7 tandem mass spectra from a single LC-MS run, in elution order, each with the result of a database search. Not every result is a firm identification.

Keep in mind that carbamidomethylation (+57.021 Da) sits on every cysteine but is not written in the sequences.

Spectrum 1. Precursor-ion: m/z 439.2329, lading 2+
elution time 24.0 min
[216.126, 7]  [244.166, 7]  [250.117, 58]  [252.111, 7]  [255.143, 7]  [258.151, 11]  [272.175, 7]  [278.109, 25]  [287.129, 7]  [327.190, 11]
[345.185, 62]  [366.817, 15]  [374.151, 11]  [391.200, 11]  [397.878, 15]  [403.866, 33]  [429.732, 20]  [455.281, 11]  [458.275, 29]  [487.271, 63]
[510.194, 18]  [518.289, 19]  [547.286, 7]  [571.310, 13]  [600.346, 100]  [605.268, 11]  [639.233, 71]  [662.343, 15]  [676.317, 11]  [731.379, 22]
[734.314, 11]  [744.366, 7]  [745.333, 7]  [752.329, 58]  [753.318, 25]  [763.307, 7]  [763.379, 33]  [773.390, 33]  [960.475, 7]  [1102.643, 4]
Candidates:
- NYISQPR, 0.25
Observed mass: 876.451 Da
Ions assigned:
- 272.175: y2
- 487.271: y4
- 600.346: y5
- 278.109: b2
- 391.200: b3
- 255.143: y2-NH3
- 250.117: a2

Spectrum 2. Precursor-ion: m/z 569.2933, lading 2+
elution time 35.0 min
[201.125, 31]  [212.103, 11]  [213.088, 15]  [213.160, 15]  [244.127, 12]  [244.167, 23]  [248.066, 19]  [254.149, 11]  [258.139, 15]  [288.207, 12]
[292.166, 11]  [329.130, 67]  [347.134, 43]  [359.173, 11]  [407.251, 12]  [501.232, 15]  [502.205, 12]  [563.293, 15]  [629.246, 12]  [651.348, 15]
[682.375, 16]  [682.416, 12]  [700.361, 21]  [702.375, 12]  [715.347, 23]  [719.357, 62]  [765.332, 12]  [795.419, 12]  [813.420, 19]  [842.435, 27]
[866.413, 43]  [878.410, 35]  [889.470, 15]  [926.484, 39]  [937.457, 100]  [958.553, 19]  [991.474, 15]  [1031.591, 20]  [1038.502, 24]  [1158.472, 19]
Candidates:
- VTAFTQEVDK, 0.90
Formula: C50H80N12O18 | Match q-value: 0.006 | Observed mass: 1136.572 Da
Ions assigned:
- 719.357: y6
- 866.413: y7
- 937.457: y8
- 1038.502: y9
- 201.125: b2
- 991.474: b9
- 244.127: y2-H2O
- 254.149: b3-H2O
- 244.167: a3

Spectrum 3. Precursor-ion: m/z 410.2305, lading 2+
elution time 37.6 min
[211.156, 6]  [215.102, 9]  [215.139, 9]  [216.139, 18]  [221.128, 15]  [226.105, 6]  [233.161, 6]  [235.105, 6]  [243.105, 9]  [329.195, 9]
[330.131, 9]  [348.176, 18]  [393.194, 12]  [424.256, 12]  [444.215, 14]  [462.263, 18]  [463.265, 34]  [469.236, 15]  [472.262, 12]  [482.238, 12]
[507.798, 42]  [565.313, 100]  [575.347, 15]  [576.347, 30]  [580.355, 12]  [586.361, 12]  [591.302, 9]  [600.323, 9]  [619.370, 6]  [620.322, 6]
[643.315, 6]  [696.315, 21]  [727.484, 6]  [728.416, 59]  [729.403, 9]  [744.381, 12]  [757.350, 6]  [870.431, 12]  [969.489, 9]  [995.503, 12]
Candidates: none found
Observed mass: 818.446 Da

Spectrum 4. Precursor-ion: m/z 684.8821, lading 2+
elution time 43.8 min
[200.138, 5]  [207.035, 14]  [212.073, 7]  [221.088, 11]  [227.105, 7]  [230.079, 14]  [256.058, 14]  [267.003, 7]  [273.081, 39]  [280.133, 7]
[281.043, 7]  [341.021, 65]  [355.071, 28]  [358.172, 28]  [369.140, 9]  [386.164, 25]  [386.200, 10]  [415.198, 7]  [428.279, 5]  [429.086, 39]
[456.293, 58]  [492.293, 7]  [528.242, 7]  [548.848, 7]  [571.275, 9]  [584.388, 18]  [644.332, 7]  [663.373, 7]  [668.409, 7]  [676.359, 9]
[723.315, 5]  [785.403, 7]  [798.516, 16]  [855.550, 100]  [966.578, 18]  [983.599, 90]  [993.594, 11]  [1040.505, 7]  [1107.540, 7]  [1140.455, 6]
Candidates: no peptide assigned
Observed mass: 1367.750 Da

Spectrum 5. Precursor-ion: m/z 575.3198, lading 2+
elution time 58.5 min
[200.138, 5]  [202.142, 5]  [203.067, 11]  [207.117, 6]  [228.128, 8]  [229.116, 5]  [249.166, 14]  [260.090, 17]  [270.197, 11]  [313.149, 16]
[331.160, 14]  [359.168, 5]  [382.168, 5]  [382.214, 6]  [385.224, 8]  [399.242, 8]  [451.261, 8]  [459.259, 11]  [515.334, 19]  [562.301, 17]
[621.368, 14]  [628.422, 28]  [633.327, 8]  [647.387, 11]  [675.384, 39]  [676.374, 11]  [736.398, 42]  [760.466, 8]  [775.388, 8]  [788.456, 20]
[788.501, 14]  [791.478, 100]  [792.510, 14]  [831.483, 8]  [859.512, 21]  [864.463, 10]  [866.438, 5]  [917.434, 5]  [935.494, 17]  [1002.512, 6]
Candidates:
- SDGVYIINLR, 0.90
Formula: C51H84N14O16 | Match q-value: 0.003 | Observed mass: 1148.625 Da
Ions assigned:
- 515.334: y4
- 628.422: y5
- 791.478: y6
- 203.067: b2
- 260.090: b3
- 270.197: y2-H2O
- 385.224: y3-NH3

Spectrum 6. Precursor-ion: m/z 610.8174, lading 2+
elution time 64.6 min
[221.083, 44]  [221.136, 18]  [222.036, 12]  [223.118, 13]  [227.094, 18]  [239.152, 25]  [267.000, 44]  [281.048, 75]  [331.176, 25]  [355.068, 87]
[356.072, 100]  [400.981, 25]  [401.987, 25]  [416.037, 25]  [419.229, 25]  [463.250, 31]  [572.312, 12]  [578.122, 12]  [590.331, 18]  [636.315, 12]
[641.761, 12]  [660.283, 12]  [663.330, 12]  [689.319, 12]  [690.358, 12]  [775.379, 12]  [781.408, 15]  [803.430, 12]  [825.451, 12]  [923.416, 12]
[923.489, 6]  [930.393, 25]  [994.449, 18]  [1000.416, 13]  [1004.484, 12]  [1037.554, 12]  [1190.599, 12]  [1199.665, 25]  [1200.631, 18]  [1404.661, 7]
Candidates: no confident match
Observed mass: 1219.620 Da

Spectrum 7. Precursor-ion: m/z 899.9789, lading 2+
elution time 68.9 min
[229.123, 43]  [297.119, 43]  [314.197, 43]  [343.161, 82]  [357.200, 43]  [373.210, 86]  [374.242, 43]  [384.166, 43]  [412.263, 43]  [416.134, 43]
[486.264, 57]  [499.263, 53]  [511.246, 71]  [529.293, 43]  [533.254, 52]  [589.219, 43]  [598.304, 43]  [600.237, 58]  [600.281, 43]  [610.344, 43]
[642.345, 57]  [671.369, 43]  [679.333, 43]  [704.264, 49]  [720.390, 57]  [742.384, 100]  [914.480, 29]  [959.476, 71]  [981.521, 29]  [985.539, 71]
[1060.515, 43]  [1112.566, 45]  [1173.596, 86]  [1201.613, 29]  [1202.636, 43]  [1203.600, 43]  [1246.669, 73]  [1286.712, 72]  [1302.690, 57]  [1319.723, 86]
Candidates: no confident match
Observed mass: 1797.943 Da

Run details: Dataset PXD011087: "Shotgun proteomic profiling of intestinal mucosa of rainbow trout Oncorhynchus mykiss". The sample analysed here came from Oncorhynchus mykiss. Sample conditions: material: posterior intestinal mucosa; treatment: Yersinia ruckeri biotype 1 (CSF007-82) bath exposure; time: 3 days post exposure; extract: FASP tryptic digest. Proteins were subjected to digestion with trypsin. For these measurements the instrument was TripleTOF 5600.